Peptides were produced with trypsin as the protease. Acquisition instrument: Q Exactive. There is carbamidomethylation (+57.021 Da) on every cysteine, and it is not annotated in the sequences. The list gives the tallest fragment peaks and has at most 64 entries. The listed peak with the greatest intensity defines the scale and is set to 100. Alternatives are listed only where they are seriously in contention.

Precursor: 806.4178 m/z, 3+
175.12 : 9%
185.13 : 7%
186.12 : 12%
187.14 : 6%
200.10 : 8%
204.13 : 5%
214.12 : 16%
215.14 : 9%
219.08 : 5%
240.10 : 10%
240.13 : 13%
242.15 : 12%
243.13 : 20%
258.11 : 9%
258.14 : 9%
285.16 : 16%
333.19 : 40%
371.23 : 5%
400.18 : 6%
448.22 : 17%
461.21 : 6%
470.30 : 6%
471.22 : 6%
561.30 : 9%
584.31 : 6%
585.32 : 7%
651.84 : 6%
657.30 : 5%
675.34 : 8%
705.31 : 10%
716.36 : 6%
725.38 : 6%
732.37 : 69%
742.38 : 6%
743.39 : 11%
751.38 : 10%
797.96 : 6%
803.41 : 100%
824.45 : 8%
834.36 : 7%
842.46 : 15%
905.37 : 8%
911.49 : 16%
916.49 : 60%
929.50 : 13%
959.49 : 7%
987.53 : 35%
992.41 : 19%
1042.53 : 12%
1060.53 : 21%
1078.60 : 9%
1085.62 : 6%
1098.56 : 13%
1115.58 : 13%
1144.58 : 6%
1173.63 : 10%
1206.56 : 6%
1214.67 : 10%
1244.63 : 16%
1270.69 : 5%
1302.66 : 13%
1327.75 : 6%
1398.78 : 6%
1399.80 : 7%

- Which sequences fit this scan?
  EKLVDSAVSMLEQAIAGNLDWK (99%)

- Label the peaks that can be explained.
  y2 +WK 333.19, y3 +D 448.22, y4 +L 561.30, y5 +N 675.34, y6 +G 732.37, y7 +A 803.41, y8 +I 916.49, y9 +A 987.53, y10 +Q 1115.58, y11 +E 1244.63, b2 +EK 258.14, b3 +L 371.23, b4 +V 470.30, b5 +D 585.32, b7 +SA 743.39, b8 +V 842.46, b9 +S 929.50, b10 +M 1060.53, b11 +L 1173.63, b12 +E 1302.66, b12^2 651.84, b14^2 +QA 751.38, y10-NH3 1098.56, b2-H2O 240.13, b7-H2O 725.38, b8-H2O 824.45, b9-H2O 911.49, b10-H2O 1042.53, b14-H2O^2 742.38, internal AI 185.13, internal QA 200.10, internal LE-CO 215.14, internal SM 219.08, internal EQ-H2O 240.10, internal IAG 242.15, internal LE 243.13, internal EQ 258.11, internal GNL 285.16, internal GNLD 400.18, internal SMLE 461.21

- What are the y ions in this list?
  y2, y3, y4, y5, y6, y7, y8, y9, y10 and y11.

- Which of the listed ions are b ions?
  b2, b3, b4, b5, b7, b8, b9, b10, b11, b12 and b14.

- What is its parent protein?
  Fatty acid oxidation complex subunit alpha (fadB, Q7MZ92), residues 191 to 212.